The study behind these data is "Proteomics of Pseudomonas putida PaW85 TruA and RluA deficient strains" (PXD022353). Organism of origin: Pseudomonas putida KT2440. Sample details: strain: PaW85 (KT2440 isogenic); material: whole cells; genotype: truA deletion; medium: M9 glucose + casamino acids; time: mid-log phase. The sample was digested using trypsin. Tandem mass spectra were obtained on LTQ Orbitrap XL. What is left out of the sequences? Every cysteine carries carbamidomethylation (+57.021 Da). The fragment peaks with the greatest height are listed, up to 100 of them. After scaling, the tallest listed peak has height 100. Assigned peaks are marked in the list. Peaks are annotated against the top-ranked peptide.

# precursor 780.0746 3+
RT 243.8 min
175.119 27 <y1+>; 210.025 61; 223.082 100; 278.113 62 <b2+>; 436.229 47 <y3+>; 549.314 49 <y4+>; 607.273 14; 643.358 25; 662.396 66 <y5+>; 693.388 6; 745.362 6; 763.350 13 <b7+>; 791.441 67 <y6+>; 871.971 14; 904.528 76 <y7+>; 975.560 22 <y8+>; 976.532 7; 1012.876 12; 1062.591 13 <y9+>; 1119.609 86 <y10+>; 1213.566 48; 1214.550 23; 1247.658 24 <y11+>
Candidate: YNLEGSVVASAQGSALELINFR
Certainty: 0.99
Runners-up: none close
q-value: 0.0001
Organism: Pseudomonas putida
Measured neutral mass: 2337.202 Da